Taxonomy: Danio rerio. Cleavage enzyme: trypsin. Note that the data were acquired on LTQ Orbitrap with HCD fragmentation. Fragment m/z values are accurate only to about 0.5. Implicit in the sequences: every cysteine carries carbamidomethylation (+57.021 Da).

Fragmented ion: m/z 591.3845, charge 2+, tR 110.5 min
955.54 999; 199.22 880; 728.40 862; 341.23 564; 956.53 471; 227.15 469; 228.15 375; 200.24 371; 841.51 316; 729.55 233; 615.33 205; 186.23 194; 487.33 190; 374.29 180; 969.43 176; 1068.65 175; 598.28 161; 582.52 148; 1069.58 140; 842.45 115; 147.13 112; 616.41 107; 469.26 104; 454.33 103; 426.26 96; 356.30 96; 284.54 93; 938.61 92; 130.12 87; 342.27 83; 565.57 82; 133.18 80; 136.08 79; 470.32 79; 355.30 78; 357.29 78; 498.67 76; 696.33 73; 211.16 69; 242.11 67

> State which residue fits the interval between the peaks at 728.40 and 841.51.
Taking the difference yields 113.11, in agreement with leucine or isoleucine (L/I), residue mass 113.08.

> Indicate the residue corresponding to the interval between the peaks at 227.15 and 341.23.
Subtraction gives 114.08, which matches the residue mass of asparagine (N) (114.04).

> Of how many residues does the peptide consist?
Peptide length = 10 residues.

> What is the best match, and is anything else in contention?
* ILNILQLNLK [99%]

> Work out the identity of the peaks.
y8 955.54 | a2 199.22 | y6 728.40 | b3 341.23 | y8 isotope 956.53 | b2 227.15 | y7 841.51 | y6 isotope 729.55 | y5 615.33 | y4 487.33 | y3 374.29 | y9 1068.65 | y5-NH3 598.28 | prec-H2O^2+ 582.52 | y9 isotope 1069.58 | y7 isotope 842.45 | y1 147.13 | y5 isotope 616.41 | y4-H2O 469.26 | b4 454.33 | a4 426.26 | y3-H2O 356.30 | y8-NH3 938.61 | y1-NH3 130.12 | y2-H2O 242.11

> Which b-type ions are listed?
b2, b3 and b4.